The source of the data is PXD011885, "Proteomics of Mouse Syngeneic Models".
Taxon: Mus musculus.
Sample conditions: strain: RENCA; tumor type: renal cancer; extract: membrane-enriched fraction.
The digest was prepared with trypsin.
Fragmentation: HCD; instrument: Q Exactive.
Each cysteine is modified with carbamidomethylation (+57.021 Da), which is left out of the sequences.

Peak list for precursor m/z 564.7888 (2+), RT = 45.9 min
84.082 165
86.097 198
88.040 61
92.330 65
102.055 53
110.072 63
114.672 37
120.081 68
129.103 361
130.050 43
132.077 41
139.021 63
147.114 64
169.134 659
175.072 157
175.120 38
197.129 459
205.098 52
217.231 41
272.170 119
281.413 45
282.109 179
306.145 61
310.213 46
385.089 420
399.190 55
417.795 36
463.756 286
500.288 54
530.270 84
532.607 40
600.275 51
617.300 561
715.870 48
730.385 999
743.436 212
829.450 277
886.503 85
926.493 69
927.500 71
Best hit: DSPVLSNSGPR, 99%
Mods: none | Precursor error: +5.3 ppm | Neutral mass: 1127.563 Da | Order not shown by the fragments: D1-S2, N7-G9
Fragment annotation: 175.120 -> y1+, 272.170 -> y2+, 530.270 -> y5+, 617.300 -> y6+, 730.385 -> y7+, 829.450 -> y8+, 926.493 -> y9+, 463.756 -> y9++, 399.190 -> b4+, 600.275 -> y6-NH3+, 282.109 -> b3-H2O+, 88.040 -> a1+, 175.072 -> a2+, 169.134 -> PV-CO internal, 197.129 -> PV internal, 310.213 -> PVL internal, 86.097 -> L/I immonium, 927.500 -> y9+ isotope